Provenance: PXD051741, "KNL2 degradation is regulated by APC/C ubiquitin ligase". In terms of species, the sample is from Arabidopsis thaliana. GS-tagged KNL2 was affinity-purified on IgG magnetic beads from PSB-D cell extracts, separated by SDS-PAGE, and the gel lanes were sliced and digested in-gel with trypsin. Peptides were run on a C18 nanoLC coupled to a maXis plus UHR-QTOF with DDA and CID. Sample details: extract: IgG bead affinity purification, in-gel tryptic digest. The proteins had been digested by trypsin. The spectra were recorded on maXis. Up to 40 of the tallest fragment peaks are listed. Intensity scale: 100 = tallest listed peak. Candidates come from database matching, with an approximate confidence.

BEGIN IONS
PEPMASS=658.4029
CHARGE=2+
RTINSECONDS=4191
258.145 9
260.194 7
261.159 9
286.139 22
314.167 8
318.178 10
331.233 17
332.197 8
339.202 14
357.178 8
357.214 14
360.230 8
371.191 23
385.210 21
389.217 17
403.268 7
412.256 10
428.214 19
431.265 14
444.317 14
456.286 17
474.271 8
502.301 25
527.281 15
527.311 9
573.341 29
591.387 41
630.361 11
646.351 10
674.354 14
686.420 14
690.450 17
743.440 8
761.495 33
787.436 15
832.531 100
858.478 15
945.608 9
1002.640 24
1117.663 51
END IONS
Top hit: VVDGIAAVFLALK
Probability: 0.99
PTMs: none; Elemental formula: C63H106N14O16; Intensity explained: 64%; Cleavages seen: 10 of 12; Source protein: Vacuolar protein sorting-associated protein 45 homolog (VPS45, O49048); Organism: Arabidopsis thaliana; Measured neutral mass: 1314.791 Da; Stretches of unproven order: L12-K13
Fragment assignments: 260.194 [y2], 331.233 [y3], 444.317 [y4], 591.387 [y5], 690.450 [y6], 761.495 [y7], 832.531 [y8], 945.608 [y9], 1002.640 [y10], 1117.663 [y11], 314.167 [b3], 371.191 [b4], 261.159 [int(FL)], 286.139 [int(DGI)], 318.178 [int(AVF)], 332.197 [int(FLA)], 357.178 [int(DGIA)], 360.230 [int(VFL)], 385.210 [int(VDGI)], 389.217 [int(AAVF)], 431.265 [int(AVFL)]